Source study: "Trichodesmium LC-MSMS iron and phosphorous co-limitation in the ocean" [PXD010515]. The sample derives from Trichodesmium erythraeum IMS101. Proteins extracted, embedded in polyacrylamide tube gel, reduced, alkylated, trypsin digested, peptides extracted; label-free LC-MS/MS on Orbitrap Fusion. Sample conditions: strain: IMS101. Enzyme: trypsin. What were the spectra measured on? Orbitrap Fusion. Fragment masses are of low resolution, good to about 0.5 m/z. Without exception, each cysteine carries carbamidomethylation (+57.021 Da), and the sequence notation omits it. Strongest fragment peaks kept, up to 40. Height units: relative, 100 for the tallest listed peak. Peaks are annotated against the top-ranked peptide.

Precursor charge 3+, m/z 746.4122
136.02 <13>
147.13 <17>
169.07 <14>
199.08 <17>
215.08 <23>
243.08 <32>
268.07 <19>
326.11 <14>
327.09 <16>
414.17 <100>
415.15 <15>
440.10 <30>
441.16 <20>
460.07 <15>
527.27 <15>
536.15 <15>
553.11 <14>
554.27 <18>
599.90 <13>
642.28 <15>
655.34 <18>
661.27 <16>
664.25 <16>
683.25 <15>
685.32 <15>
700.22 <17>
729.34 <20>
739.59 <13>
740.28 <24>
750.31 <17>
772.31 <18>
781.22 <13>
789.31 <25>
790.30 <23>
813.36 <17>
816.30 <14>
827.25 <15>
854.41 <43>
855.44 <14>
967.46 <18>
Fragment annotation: 147.13 (y1 +K); 414.17 (y4 +PAV); 527.27 (y5 +I); 854.41 (y8 +NVN); 967.46 (y9 +L); 243.08 (b2 +IE); 440.10 (b4-H2O); 683.25 (b12-H2O++); 215.08 (a2); 415.15 (y4 isotope); 855.44 (y8 isotope)
Proposed peptides:
#1 IESQPLDNLM[+15.9949]LLNVNIPAVK [0.90]
Modifications: oxidation on M10 | Mass error: +0.5 ppm | Intensity explained: 40% | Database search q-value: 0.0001 | Source protein: 5'-nucleotidase SurE (surE, Q10YV3) | Neutral mass: 2236.215 Da | Order not shown by the fragments: I1-E2, S3-L11, N13-N15, P17-V19